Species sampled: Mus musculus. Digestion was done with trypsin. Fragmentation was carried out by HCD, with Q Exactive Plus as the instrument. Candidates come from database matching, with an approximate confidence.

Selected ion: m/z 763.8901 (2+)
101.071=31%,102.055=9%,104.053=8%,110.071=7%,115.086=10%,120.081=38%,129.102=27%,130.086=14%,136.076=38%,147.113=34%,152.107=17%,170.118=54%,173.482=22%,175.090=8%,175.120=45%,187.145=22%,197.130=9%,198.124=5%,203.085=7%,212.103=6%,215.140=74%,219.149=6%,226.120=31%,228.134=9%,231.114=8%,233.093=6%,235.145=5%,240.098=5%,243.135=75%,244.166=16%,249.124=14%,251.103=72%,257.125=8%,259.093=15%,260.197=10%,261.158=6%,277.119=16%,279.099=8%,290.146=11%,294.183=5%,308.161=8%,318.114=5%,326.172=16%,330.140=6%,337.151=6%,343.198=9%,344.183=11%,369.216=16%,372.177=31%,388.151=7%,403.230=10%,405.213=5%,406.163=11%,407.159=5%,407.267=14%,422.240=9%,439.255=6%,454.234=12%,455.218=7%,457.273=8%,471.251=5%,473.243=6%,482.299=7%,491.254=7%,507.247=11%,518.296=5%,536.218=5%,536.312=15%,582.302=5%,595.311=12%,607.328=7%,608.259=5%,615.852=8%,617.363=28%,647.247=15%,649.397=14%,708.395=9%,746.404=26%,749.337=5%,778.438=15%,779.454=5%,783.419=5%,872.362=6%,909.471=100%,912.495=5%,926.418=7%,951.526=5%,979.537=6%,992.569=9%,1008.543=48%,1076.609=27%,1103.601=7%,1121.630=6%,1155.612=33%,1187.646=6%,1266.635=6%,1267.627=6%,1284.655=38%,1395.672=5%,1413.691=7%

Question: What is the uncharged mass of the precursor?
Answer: 1525.766 Da, found by subtracting 1.00728 from the m/z and multiplying the difference by 2.

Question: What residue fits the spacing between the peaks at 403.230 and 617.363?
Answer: The residue matching the gap of 214.133 is lysine (K) with hydroxyisobutyrylation, residue mass 214.132.

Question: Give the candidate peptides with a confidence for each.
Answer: IEEFVYEK(+86.04)LDR 0.90

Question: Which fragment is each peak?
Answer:
imm. E	102.055
imm. F	120.081
imm. Y	136.076
y1	175.120
a2	215.140
b2	243.135
internal-EF-CO	249.124
internal-EE	259.093
internal-EF	277.119
y2	290.146
a3	344.183
b3	372.177
internal-EEF-H2O	388.151
y3	403.230
internal-EEF	406.163
internal-YEK(+86.04)	507.247
y4	617.363
y5	746.404
y6	909.471
y7	1008.543
y8	1155.612
y9-H2O	1266.635
y9-NH3	1267.627
y9	1284.655
y10-H2O	1395.672
y10	1413.691

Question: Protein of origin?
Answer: Endophilin-B1 (Sh3glb1, Q9JK48), residues 75 to 85.

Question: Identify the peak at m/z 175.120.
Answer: m/z 175.120 is due to y1, that is, the last residue (R), charge 1+.

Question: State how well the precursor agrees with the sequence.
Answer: m/z calculated: 763.8905. Resulting error: -0.5 ppm.

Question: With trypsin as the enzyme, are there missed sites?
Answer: No, none.